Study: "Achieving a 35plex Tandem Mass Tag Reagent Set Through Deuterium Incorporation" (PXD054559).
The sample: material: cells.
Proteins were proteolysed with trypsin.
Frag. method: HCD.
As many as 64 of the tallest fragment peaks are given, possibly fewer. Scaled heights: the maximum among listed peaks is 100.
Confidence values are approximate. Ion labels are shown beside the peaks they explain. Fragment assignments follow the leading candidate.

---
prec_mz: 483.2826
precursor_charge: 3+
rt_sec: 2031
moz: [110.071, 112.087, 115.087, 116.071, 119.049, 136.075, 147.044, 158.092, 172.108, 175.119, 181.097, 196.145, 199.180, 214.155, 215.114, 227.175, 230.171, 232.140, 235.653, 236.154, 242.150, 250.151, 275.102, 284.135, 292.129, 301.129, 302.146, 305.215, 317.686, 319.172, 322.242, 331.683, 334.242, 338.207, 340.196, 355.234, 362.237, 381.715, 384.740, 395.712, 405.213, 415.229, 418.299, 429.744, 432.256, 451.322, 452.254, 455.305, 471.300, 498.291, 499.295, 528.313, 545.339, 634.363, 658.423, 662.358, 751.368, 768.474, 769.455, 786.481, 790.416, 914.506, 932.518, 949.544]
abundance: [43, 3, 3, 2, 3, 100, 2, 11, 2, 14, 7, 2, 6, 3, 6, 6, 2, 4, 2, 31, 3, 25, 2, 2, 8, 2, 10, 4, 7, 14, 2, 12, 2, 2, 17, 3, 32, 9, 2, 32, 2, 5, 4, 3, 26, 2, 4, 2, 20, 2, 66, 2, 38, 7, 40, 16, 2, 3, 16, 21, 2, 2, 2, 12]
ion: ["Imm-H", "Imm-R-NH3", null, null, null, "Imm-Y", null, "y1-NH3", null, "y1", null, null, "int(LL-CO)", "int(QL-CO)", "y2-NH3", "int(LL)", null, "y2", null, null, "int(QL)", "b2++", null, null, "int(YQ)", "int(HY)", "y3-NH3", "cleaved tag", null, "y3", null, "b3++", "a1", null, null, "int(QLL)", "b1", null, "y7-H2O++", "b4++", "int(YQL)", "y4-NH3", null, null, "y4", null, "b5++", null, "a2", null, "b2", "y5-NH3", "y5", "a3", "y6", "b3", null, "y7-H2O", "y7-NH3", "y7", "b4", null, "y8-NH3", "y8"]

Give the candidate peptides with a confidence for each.
#1 (+304.21)-GHYQLLLSGR (firm, 99%)

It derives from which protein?
E3 ubiquitin-protein ligase MYCBP2 (MYCBP2, O75592), residues 62 to 71.

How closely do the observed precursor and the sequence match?
Referenced to the computed m/z of 483.2829, the error is -0.6 ppm.

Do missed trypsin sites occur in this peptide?
It has none.